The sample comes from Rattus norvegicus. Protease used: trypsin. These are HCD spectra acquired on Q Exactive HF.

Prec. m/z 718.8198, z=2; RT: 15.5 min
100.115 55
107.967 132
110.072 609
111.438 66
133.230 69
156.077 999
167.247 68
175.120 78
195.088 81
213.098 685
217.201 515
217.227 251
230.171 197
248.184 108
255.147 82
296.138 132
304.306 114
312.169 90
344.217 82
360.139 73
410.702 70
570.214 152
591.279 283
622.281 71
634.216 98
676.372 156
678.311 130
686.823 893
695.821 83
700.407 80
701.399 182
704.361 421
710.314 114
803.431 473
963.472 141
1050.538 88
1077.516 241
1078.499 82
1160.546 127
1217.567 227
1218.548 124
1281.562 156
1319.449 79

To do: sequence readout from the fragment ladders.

Charge 2+ and m/z 718.8198 put the neutral mass of the precursor at 1435.625 Da.

y ladder from the C-terminus, baseline water + proton = 19.018:
y1 156.077: +137.059 = H
y2 213.098: +57.021 = G
y3 360.139: +147.041 = M(+15.99)
y5 634.216: +274.077 = a gap consistent with C(+57.02) + N
Taking the last y ion from MH+ leaves 802.42 = a gap, left open

From a start of one proton (1.007), the b ions read from the N-terminal end:
b1 344.217: +343.210 = N with the terminal +229.16
b3 591.279: +247.062 = a gap consistent with C(+57.02) + S
b4 704.361: +113.082 = L/I
b5 803.431: +99.070 = V
b6 963.472: +160.041 = C(+57.02)
b7 1077.516: +114.044 = N
b9 1281.562: +204.046 = a gap consistent with G + M(+15.99)
Beyond the last b ion, up to the whole peptide (MH+, less water): 137.06 = H

Putting the steps together: (+229.16)-N(247.062 Da)LVC(+57.02)NM(+15.99)GH. This is not a full sequence. Read L as L or I.

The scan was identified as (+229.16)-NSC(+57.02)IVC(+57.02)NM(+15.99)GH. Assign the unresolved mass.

SC(+57.02) weighs 247.063, for the gap of 247.062.
Its calculated mass is 1435.621 Da, and the precursor gives 1435.625.

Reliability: secure
What each peak is: 156.077 y1 | 213.098 y2 | 360.139 y3 | 634.216 y5 | 344.217 b1 | 591.279 b3 | 704.361 b4 | 803.431 b5 | 963.472 b6 | 1077.516 b7 | 1281.562 b9 | 195.088 y2-H2O | 296.138 y3-CH4SO | 570.214 y5-CH4SO | 1160.546 b8-CH4SO | 1217.567 b9-CH4SO | 676.372 a4 | 686.823 precursor-CH4SO++ | 710.314 precursor-NH3++ | 110.072 immonium H | 230.171 cleaved tag